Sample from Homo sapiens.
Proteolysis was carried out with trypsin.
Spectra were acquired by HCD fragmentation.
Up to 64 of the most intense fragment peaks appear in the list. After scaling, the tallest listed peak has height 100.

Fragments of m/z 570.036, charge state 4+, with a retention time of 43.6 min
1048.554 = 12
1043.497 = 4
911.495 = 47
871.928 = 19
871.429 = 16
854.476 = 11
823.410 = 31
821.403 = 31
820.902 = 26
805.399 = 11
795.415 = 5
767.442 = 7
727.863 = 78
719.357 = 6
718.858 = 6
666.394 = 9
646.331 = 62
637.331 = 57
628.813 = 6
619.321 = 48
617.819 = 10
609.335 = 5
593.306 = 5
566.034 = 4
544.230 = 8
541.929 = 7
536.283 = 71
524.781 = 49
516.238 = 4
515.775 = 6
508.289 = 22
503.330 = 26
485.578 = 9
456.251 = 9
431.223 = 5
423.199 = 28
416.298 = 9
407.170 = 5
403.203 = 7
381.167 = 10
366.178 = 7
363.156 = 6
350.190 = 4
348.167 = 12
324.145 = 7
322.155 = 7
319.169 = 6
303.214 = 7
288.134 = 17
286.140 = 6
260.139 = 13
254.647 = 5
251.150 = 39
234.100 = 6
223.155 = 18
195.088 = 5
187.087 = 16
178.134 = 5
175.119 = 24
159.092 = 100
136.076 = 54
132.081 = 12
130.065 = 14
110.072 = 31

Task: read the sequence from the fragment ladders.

The precursor has m/z 570.036 and charge 4+, which gives a neutral mass of 2276.115 Da.

y ladder (C-terminus first), start = water + proton (19.018):
y1 175.119: +156.101 = R
y2 303.214: +128.095 = K
y3 416.298: +113.084 = L/I
y4 503.330: +87.032 = S
y5 666.394: +163.064 = Y
y6 767.442: +101.048 = T
y7 854.476: +87.034 = S
y8 911.495: +57.019 = G
y9 1048.554: +137.059 = H
Gap from the last y ion to MH+: 1228.57 = a gap of unknown composition

Series: b; read from: N-terminus; start: a proton (1.007):
b2 251.150: +250.143 = a gap that may be H + L/I (this step gives no order)
b3 366.178: +115.028 = D
b4 423.199: +57.021 = G
b5 536.283: +113.084 = L/I
b6 637.331: +101.048 = T
b7 823.410: +186.079 = W
b9 1043.497: +220.087 = a gap that may be G + Y (this step gives no order)

Given the precursor mass, the b ion at 1043.497 and the y ion at 1048.554 break bonds that are 186.08 apart: W

These steps get as far as (250.143 Da)DGLTW(220.087 Da)WHGSTYSLKR, leaving the gaps open. Mass does not tell L from I, so L stands for either.

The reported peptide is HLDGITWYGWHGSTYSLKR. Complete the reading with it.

HL weighs 250.143, for the gap of 250.143.
YG weighs 220.085, for the gap of 220.087.
Calculated mass 2276.113 Da; observed 2276.115 Da.

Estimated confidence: 99%
Peaks accounted for:
* 110.072 = imm(H)
* 136.076 = imm(Y)
* 159.092 = imm(W)
* 175.119 = y1
* 195.088 = int(HG)
* 223.155 = a2
* 251.150 = b2
* 260.139 = int(TW-CO)
* 286.140 = int(LDG)
* 288.134 = int(TW)
* 303.214 = y2
* 319.169 = b6^2
* 324.145 = int(WH)
* 348.167 = b3-H2O
* 350.190 = y9^3
* 366.178 = b3
* 381.167 = int(GWH)
* 403.203 = b7-H2O^2
* 407.170 = int(WYG)
* 416.298 = y3
* 423.199 = b4
* 431.223 = y11^3
* 456.251 = y8^2
* 485.578 = y12^3
* 503.330 = y4
* 508.289 = a5
* 515.775 = y9-H2O^2
* 524.781 = y9^2
* 536.283 = b5
* 544.230 = int(YGWH)
* 609.335 = a6
* 617.819 = y10^2
* 619.321 = b6-H2O
* 637.331 = b6
* 646.331 = y11^2
* 666.394 = y5
* 718.858 = y12-H2O^2
* 719.357 = y12-H2O^2+i
* 727.863 = y12^2
* 767.442 = y6
* 795.415 = a7
* 805.399 = b7-H2O
* 820.902 = y13^2
* 821.403 = y13^2+i
* 823.410 = b7
* 854.476 = y7
* 871.429 = y14^2
* 871.928 = y14^2+i
* 911.495 = y8
* 1043.497 = b9
* 1048.554 = y9